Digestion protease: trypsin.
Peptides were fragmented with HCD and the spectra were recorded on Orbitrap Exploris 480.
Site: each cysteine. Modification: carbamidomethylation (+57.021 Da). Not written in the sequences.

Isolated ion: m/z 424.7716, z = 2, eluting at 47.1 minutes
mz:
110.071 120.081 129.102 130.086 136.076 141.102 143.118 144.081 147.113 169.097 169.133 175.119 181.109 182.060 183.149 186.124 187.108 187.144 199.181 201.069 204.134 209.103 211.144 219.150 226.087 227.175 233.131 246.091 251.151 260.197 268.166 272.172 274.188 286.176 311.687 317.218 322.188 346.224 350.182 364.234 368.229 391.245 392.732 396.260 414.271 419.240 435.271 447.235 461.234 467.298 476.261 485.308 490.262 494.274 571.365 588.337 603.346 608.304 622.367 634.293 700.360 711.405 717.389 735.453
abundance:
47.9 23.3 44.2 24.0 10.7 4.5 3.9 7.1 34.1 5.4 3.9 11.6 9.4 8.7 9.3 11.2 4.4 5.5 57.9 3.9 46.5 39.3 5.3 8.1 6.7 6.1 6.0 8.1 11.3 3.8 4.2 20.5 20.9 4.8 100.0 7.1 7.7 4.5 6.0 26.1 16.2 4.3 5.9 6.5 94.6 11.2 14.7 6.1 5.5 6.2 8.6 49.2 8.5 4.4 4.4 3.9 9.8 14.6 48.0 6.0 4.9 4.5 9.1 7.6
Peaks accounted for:
* 311.687 = y6++
* 414.271 = y4
* 199.181 = a2
* 485.308 = y5
* 622.367 = y6
* 110.071 = H immonium
* 204.134 = y2
* 129.102 = y1-H2O
* 209.103 = internal-HA
* 147.113 = y1
* 364.234 = b3
* 130.086 = y1-NH3
* 368.229 = y7++
* 435.271 = b4
* 251.151 = internal-IH
* 419.240 = internal-IHAP
* 186.124 = y2-H2O
* 181.109 = internal-HA-CO
* 183.149 = internal-PI-CO
* 322.188 = internal-IHA
* 735.453 = y7
* 317.218 = y3
* 396.260 = y4-H2O
* 227.175 = b2
* 169.097 = internal-AP
* 211.144 = internal-PI
* 346.224 = b3-H2O
* 141.102 = internal-AP-CO
* 187.108 = y2-NH3
* 268.166 = internal-PIG
Leading candidate: IIHAPIGK [99%]
Modifications: none | Theoretical neutral mass: 847.5280 Da | Error: +0.8 ppm | Intensity explained: 74% | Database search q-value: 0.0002 | Precursor neutral mass: 847.529 Da | Cleavage: one end was not made by the enzyme | Residues whose order the peaks leave open: none